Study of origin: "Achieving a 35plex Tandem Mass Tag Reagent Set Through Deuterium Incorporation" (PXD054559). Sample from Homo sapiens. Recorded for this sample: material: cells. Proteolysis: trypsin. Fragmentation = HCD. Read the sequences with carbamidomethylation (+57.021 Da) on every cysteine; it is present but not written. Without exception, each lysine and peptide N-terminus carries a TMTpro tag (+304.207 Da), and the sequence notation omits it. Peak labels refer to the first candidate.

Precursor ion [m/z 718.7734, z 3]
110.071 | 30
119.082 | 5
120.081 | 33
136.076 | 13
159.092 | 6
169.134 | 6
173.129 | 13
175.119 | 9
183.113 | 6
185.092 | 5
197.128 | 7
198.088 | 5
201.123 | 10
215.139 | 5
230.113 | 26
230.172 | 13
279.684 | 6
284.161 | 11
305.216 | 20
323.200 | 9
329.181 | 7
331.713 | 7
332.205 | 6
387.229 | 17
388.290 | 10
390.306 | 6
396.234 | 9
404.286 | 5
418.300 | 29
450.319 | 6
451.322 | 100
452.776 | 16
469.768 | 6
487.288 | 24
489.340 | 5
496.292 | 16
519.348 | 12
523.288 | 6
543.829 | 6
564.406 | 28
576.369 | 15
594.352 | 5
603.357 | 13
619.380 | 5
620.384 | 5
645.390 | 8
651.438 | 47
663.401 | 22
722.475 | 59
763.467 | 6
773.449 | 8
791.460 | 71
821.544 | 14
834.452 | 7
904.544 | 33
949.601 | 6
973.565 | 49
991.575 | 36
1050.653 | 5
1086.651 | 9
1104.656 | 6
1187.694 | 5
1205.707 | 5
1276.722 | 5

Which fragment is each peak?
451.322 y1; 564.406 y2; 651.438 y3; 722.475 y4; 821.544 y5; 949.601 y6; 1050.653 y7; 418.300 b1; 519.348 b2; 576.369 b3; 663.401 b4; 791.460 b5; 904.544 b6; 991.575 b7; 1104.656 b8; 1205.707 b9; 645.390 b4-H2O; 773.449 b5-H2O; 973.565 b7-H2O; 1086.651 b8-H2O; 1187.694 b9-H2O; 390.306 a1; 763.467 a5; 173.129 internal-LS-CO; 183.113 internal-LS-H2O; 197.128 internal-IT-H2O; 201.123 internal-LS; 215.139 internal-IT; 230.113 internal-TQ; 329.181 internal-SQL; 305.216 whole tag

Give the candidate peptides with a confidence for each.
1) LTGSQLSITQVASIK: 99%